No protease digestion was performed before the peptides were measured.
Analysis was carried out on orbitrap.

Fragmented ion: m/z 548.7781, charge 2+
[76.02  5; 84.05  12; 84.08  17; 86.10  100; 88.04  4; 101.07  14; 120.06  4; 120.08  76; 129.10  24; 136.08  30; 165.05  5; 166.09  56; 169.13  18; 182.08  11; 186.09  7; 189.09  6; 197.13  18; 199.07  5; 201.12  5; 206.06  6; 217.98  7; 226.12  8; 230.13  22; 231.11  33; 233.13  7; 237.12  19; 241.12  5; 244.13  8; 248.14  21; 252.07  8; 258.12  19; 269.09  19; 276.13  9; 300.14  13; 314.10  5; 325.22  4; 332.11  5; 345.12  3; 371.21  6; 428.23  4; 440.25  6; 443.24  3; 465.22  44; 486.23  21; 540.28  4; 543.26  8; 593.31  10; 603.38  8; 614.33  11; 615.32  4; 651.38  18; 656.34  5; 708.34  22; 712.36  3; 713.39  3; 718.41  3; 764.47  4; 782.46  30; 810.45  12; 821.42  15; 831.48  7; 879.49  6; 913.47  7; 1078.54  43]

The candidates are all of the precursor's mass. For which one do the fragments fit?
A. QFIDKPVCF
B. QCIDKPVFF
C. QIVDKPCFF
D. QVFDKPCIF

Selected: A, QFIDKPVCF.

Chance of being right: 0.99
Fragment annotation: 166.09 y1 +F; 269.09 y2 +C; 465.22 y4 +PV; 593.31 y5 +K; 708.34 y6 +D; 821.42 y7 +I; 276.13 b2 +QF; 258.12 b2-H2O; 371.21 b3-H2O; 486.23 b4-H2O; 614.33 b5-H2O; 712.36 b6-NH3; 810.45 b7-H2O; 913.47 b8-H2O; 101.07 a1; 248.14 a2; 169.13 PV-CO internal; 197.13 PV internal; 244.13 DK internal; 300.14 PVC internal; 325.22 KPV internal; 428.23 KPVC internal; 440.25 DKPV internal; 84.05 imm Q-NH3; 84.08 imm K-NH3; 86.10 imm L/I; 88.04 imm D; 120.08 imm F
Apparently also in the isolation window: DTDISLIRY/2 at m/z 548.29, with 182.08 y1; 332.11 b3; 651.38 y5; 764.47 y6; 879.49 y7